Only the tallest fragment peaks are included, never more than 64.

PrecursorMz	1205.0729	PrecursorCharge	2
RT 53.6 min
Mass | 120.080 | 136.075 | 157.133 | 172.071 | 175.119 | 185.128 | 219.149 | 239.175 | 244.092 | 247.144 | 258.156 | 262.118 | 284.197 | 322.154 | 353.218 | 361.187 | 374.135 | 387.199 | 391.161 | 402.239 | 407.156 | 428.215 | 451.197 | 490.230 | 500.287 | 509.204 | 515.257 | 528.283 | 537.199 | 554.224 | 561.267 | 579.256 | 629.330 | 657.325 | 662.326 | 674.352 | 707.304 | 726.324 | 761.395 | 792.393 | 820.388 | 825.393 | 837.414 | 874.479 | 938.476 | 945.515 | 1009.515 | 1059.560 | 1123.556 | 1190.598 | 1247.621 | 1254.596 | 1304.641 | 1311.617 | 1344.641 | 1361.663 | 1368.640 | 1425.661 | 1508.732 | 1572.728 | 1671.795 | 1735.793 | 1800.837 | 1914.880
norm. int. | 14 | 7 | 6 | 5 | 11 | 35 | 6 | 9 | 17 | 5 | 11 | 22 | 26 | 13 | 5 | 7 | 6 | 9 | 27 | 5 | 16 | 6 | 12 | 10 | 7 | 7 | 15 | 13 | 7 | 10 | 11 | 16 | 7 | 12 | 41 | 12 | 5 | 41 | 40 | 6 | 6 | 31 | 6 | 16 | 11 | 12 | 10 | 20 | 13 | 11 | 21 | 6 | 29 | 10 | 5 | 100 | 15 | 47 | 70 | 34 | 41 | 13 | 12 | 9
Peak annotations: [(120.080, "F immonium"), (136.075, "Y immonium"), (157.133, "a2"), (172.071, "internal GGG"), (175.119, "y1"), (185.128, "b2"), (258.156, "y2-CH4SO"), (262.118, "internal FGG"), (284.197, "b3"), (322.154, "y2"), (361.187, "internal VFN"), (387.199, "y3-CH4SO"), (391.161, "internal FNE"), (407.156, "internal NEY"), (451.197, "y3"), (490.230, "internal VFNE"), (515.257, "y4-CH4SO"), (528.283, "b5-NH3"), (554.224, "internal FNEY"), (579.256, "y4"), (657.325, "b6-NH3"), (662.326, "y5-CH4SO"), (674.352, "b6"), (726.324, "y5"), (761.395, "y6-CH4SO"), (820.388, "b7-NH3"), (825.393, "y6"), (837.414, "b7"), (874.479, "y7-CH4SO"), (938.476, "y7"), (945.515, "y8-CH4SO"), (1009.515, "y8"), (1059.560, "y9-CH4SO"), (1123.556, "y9"), (1190.598, "y10-CH4SO"), (1247.621, "y11-CH4SO"), (1254.596, "y10"), (1304.641, "y12-CH4SO"), (1311.617, "y11"), (1361.663, "y13-CH4SO"), (1368.640, "y12"), (1425.661, "y13"), (1508.732, "y14-CH4SO"), (1572.728, "y14"), (1671.795, "y15-CH4SO"), (1735.793, "y15"), (1800.837, "y16-CH4SO"), (1914.880, "y17-CH4SO")]
Candidate peptides:
1. IAVFNEYFGGGMNAIVFQEM[Oxidation]R 99%
PTMs: oxidation on M20 | Precursor error: +0.8 ppm | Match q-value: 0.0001 | Observed mass: 2408.131 Da

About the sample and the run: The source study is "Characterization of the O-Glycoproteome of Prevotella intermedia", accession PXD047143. Sample source (organism): Prevotella intermedia ATCC 25611 = DSM 20706. The sample: strain: ATCC 25611. The digest was prepared with trypsin. Instrument | Orbitrap Fusion Lumos.